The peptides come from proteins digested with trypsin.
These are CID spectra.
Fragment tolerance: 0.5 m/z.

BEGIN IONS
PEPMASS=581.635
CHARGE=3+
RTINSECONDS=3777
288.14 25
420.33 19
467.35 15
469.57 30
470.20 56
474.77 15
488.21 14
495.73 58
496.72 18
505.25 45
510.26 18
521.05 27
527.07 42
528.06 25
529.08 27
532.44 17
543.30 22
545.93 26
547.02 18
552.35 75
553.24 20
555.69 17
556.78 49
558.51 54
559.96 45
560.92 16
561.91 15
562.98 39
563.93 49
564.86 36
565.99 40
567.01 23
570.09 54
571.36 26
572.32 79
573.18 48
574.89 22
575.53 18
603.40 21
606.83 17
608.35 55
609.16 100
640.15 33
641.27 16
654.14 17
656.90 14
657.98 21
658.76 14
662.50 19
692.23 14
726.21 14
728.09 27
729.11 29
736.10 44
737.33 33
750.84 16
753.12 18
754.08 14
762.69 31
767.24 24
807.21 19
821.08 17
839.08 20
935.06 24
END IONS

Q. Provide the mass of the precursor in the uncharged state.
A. Neutral mass: 1741.883 Da; formula: (m/z − 1.00728) × 3.

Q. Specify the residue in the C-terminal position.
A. Arginine, i.e. R.

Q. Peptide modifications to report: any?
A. Yes, record oxidation on M9.

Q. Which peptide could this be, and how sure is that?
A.
  LENAVLLWM[+15.9949]QDPAAR 95%

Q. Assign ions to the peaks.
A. 609.16 y10++ | 552.35 y9++ | 495.73 y8++ | 470.20 b8++ | 529.08 y5 | 510.26 b5-NH3 | 750.84 y13++

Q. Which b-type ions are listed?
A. b8.

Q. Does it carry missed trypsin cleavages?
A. Zero.